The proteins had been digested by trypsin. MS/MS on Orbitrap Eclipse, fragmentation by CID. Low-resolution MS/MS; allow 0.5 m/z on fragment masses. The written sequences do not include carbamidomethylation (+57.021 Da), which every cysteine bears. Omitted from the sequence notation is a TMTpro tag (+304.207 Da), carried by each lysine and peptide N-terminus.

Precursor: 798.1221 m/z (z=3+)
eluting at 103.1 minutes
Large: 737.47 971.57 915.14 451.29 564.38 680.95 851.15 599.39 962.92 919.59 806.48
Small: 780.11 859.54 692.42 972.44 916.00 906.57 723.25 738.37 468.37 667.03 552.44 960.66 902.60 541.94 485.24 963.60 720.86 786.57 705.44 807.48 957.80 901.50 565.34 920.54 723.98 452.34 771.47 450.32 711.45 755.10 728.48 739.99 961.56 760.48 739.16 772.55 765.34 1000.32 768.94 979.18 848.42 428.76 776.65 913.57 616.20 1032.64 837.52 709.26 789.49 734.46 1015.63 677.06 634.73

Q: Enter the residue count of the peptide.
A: Number of residues: 16.

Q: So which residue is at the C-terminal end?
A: K, lysine.

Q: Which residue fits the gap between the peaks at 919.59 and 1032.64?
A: Between the peaks lies a gap of 113.05, matching leucine or isoleucine (L/I), for which the residue mass is 113.08.

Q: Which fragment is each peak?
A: {"y1+ +K": 451.29, "y2+ +L": 564.38, "y3+ +Q": 692.42, "y4+ +N": 806.48, "y5+ +L": 919.59, "y6+ +L": 1032.64, "y10++": 768.94, "b10++": 680.95, "b11++ +L": 737.47, "b13++ +LN": 851.15, "b14++ +Q": 915.14, "b15++ +L": 971.57, "y4-NH3+": 789.49, "y6-NH3+": 1015.63, "b9++ or a3+": 599.39, "b15-H2O++ or b15-NH3++": 962.92, "y1+ iso1": 452.34, "y2+ iso1": 565.34, "y4+ iso1": 807.48, "y5+ iso1": 920.54}

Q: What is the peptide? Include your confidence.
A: ANHGGDIIDYLLNQLK
ID confidence: 0.99

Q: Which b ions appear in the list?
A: b10, b11, b13, b14 and b15.

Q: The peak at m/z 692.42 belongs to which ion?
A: m/z 692.42 is assigned as y3+, that is, the last 3 residues (QLK), charge 1+.

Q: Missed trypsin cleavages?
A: No.

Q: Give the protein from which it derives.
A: 26S proteasome non-ATPase regulatory subunit 1 (PSMD1, Q99460), residues 451 to 466.